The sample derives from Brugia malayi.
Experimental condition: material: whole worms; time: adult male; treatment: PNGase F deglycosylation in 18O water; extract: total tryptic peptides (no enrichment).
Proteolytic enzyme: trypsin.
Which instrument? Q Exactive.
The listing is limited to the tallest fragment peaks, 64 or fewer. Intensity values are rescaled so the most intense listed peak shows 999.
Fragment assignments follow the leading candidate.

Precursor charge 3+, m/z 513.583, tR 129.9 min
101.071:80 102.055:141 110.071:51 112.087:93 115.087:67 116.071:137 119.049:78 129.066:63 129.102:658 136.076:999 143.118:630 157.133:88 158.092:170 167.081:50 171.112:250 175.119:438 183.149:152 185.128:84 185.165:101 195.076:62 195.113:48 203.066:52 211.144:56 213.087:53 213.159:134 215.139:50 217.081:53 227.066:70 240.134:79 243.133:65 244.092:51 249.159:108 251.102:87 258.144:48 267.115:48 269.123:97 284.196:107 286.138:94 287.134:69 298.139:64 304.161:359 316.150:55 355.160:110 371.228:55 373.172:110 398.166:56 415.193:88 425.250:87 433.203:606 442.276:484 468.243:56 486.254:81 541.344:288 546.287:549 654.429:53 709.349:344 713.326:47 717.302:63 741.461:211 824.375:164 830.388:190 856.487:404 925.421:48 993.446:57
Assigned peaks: 175.12 y1+; 304.16 y2+; 433.20 y3+; 546.29 y4+; 709.35 y5+; 824.38 y6+; 925.42 y7+; 713.33 y11++; 371.23 b3+; 486.25 b4+; 830.39 b7+; 993.45 b8+; 158.09 y1-NH3+; 287.13 y2-NH3+; 415.19 y3-H2O+; 468.24 b4-H2O+; 215.14 internal LE-CO; 217.08 internal TD; 240.13 internal KE-H2O; 243.13 internal LE; 244.09 internal DQ; 258.14 internal KE; 355.16 internal KED-H2O; 373.17 internal KED; 101.07 immonium Q; 102.06 immonium E; 112.09 immonium R-NH3; 136.08 immonium Y
Peptide: IKEDQTDYLEER
Conf.: 99%
PTMs: none; Calculated monoisotopic mass: 1537.7260 Da; Explained intensity: 50%; Bond coverage: 10 of 11; From protein: Heat shock protein 90 (bma-hsp-90, A0A0H5S7Y7); Position in protein: 180-191; Organism: Brugia malayi; Neutral mass: 1537.727 Da; Residues the ladder does not order: K2-E3